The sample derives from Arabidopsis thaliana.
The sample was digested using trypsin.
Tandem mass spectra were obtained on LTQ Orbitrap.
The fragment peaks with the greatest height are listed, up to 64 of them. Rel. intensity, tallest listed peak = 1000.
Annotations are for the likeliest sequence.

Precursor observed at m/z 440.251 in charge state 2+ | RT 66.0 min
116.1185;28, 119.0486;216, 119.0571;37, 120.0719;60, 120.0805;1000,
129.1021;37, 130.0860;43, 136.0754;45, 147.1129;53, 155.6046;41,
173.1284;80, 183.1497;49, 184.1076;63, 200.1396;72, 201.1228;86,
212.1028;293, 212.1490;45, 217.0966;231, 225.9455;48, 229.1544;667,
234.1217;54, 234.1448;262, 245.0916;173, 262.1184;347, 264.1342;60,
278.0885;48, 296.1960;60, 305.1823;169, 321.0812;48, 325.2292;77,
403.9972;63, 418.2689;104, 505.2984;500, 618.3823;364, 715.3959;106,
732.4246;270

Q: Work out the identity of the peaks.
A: y1 = 147.1129; y2 = 234.1448; y3 = 305.1823; y4 = 418.2689; y5 = 505.2984; y6 = 618.3823; y7 = 732.4246; b2 = 262.1184; y1-H2O = 129.1021; y1-NH3 = 130.0860; y4-NH3 2+ = 201.1228; y7-NH3 = 715.3959; b2-NH3 = 245.0916; a2 = 234.1217; imm. F = 120.0805

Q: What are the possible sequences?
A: FNISLASK, probability 0.99

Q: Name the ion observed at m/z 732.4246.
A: The peak at m/z 732.4246 belongs to y7, i.e. the last 7 residues (NISLASK), charge 1+.

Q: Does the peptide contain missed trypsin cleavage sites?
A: No missed cleavages.

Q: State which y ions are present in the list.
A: y1, y2, y3, y4, y5, y6 and y7.